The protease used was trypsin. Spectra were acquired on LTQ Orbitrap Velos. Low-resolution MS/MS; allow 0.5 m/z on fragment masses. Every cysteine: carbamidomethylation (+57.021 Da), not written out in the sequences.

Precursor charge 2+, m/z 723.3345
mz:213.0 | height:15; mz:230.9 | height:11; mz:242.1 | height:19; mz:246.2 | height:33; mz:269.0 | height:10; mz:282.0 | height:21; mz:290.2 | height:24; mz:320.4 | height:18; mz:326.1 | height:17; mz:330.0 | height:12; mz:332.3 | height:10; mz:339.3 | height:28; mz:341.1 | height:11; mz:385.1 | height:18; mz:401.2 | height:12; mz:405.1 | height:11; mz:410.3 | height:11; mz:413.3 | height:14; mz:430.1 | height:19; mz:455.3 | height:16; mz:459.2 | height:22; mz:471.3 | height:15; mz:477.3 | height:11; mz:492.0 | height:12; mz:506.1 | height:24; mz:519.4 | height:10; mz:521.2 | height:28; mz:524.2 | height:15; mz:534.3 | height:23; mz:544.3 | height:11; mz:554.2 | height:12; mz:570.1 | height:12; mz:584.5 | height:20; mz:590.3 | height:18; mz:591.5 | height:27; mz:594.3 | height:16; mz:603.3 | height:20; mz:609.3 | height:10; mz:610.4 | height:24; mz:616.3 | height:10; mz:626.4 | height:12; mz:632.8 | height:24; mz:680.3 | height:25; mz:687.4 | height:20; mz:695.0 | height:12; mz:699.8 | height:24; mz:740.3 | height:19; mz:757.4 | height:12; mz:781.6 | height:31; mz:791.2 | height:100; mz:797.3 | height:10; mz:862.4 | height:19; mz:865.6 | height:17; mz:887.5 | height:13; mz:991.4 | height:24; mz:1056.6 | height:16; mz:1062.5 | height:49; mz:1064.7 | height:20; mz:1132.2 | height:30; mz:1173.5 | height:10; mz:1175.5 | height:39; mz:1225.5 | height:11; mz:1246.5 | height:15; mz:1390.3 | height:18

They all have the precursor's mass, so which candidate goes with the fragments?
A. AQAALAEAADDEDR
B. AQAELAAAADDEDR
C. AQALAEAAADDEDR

C; AQALAEAAADDEDR. Matching the b and y ions to the spectrum gives 9 for A, 10 for B and 12 for C.

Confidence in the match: 99%
Peak labels: 290.2 = y2, 401.2 = y3-H2O, 455.3 = b5, 534.3 = y4, 584.5 = b6, 791.2 = y7, 797.3 = b9, 862.4 = y8, 991.4 = y9, 1062.5 = y10, 1175.5 = y11, 1246.5 = y12